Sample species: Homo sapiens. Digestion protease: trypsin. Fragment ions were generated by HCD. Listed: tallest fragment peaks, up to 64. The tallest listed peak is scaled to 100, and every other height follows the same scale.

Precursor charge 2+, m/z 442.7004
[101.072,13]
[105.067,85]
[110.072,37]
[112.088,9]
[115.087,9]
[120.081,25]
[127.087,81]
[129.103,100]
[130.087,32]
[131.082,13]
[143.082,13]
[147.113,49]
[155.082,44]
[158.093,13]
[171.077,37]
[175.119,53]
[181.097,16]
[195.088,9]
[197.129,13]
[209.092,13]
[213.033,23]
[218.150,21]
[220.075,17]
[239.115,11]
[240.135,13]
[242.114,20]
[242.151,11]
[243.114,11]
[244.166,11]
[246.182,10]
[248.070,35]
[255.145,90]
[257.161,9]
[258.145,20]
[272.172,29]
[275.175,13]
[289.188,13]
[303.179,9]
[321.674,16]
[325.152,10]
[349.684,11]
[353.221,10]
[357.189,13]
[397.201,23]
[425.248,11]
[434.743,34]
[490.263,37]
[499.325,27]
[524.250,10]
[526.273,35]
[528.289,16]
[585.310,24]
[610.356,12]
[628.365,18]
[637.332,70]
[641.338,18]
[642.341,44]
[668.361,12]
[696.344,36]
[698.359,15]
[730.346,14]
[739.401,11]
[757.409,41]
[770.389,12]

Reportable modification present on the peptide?
Yes, specifically carbamidomethylation on C2.

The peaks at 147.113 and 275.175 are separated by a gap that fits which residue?
Between the peaks lies a gap of 128.062, matching glutamine (Q), for which the residue mass is 128.059.

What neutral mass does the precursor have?
883.386 Da, from (m/z − 1.00728) × 2.

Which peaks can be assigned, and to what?
101.072 immonium Q
120.081 immonium F
129.103 y1-H2O+
130.087 y1-NH3+
147.113 y1+
220.075 a2+
248.070 b2+
257.161 y2-H2O+
258.145 y2-NH3+
275.175 y2+
490.263 y4+
637.332 y5+

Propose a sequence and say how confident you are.
SC[Carbamidomethyl]FSQQK
Confidence: very likely, 95%

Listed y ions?
y1, y2, y4 and y5.

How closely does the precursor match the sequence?
Error in ppm: +0.5 (calculated m/z 442.7002).